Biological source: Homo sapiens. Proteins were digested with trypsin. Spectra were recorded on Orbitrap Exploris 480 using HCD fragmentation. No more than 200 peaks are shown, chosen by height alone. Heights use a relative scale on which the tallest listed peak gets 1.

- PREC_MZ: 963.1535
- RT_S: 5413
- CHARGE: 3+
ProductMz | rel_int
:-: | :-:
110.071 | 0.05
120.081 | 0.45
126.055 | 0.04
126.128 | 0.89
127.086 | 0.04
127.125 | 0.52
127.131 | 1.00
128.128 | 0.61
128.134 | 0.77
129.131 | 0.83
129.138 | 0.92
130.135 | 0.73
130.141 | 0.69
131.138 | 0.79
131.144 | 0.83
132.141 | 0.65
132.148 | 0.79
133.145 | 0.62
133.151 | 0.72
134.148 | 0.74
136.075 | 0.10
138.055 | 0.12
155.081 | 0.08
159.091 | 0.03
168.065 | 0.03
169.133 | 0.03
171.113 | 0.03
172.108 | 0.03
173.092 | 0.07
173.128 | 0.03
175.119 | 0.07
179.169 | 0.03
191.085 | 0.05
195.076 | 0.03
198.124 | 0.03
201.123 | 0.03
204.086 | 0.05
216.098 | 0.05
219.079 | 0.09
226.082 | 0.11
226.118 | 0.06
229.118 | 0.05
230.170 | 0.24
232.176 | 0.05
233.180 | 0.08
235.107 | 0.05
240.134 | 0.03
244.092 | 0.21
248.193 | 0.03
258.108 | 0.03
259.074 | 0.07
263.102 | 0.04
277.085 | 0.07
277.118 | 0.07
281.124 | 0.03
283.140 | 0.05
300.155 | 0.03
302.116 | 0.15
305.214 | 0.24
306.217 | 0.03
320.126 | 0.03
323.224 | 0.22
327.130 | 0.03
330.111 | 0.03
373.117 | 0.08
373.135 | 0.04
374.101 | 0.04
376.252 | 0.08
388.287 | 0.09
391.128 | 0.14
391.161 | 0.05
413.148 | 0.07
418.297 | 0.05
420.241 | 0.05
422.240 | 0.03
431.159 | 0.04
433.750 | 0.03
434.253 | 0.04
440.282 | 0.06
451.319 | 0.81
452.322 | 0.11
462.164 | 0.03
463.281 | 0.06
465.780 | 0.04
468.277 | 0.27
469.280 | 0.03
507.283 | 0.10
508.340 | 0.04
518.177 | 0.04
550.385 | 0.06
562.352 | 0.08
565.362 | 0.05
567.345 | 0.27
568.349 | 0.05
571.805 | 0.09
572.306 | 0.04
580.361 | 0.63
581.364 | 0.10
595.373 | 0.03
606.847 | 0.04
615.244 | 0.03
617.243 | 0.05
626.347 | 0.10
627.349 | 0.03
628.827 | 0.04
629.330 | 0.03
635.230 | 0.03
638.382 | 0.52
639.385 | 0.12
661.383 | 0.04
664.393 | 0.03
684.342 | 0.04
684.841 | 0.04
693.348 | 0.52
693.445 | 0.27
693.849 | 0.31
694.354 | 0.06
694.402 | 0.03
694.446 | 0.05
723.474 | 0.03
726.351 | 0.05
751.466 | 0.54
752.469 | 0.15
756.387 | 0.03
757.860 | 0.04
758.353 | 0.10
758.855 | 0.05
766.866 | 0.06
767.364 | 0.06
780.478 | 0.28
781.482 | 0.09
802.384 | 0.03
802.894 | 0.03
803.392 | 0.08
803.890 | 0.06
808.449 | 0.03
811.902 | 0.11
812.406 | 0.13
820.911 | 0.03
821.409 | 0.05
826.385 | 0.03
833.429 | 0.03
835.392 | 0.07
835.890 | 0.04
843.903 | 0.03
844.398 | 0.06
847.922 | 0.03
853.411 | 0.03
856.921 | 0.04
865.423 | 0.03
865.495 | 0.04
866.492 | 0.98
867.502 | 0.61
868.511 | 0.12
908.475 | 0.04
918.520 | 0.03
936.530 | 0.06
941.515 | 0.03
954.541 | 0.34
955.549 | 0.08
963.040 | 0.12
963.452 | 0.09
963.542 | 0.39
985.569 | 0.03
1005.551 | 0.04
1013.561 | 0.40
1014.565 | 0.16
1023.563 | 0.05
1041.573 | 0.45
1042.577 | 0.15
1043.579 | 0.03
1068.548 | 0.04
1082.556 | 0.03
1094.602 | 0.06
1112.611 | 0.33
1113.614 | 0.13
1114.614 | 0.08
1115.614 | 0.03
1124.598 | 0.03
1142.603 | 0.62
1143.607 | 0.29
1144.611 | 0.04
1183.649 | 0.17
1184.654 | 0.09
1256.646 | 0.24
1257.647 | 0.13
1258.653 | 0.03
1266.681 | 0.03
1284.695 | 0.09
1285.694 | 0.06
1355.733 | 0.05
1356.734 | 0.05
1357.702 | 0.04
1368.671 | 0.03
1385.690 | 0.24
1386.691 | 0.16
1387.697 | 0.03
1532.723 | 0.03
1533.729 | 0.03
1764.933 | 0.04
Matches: {"[TMTpro]-YVALDFENEM[Oxidation]ATAASSSSLEK[TMTpro]": "99%"}
Mass error: -2.3 ppm | Share of listed intensity explained: 80% | Bond coverage: 19 of 20 | Precursor neutral mass: 2886.439 Da | Order not fixed by the main ion series: none
Matched peaks:
mz,ion
451.319,y1
580.361,y2
693.445,y3
780.478,y4
954.541,y6
1041.573,y7
1112.611,y8
1183.649,y9
1284.695,y10
1355.733,y11
468.277,b1
567.345,b2
638.382,b3
751.466,b4
866.492,b5
1013.561,b6
1142.603,b7
1256.646,b8
1385.690,b9
1532.723,b10
562.352,y2-H2O
936.530,y6-H2O
1023.563,y7-H2O
1094.602,y8-H2O
1266.681,y10-H2O
1124.598,b7-H2O
1368.671,b9-NH3
440.282,a1
723.474,a4
985.569,a6
1114.614,a7
1357.702,a9
155.081,internal AT-H2O
171.113,internal VA
173.092,internal AT
173.128,internal SL-CO
191.085,internal M[Oxidation]A-CO
201.123,internal SL
216.098,internal EN-CO
219.079,internal M[Oxidation]A
226.082,internal EN-H2O
229.118,internal LD
235.107,internal DF-CO
244.092,internal EN
259.074,internal EM[Oxidation]-H2O
263.102,internal DF
277.085,internal EM[Oxidation]
277.118,internal FE
300.155,internal ALD
302.116,internal M[Oxidation]AT-H2O
320.126,internal M[Oxidation]AT
373.117,internal NEM[Oxidation]-H2O
373.135,internal ENE
391.128,internal NEM[Oxidation]
391.161,internal FEN
462.164,internal NEM[Oxidation]A
120.081,immonium F
136.075,immonium Y
305.214,whole tag
126.128,reporter
127.125,reporter
127.131,reporter
128.128,reporter
128.134,reporter
129.131,reporter
129.138,reporter
130.135,reporter
130.141,reporter
131.138,reporter
131.144,reporter
132.141,reporter
132.148,reporter
133.145,reporter
133.151,reporter
134.148,reporter
306.217,whole tag 13C
452.322,y1 13C
469.280,b1 13C
568.349,b2 13C
581.364,y2 13C
639.385,b3 13C
752.469,b4 13C
781.482,y4 13C
867.502,b5 13C
868.511,b5 13C2
955.549,y6 13C
1014.565,b6 13C
1042.577,y7 13C
1043.579,y7 13C2
1113.614,y8 13C
1115.614,a7 13C
1143.607,b7 13C
1144.611,b7 13C2
1184.654,y9 13C
1257.647,b8 13C
1258.653,b8 13C2
1285.694,y10 13C
1356.734,y11 13C
1386.691,b9 13C
1387.697,b9 13C2
1533.729,b10 13C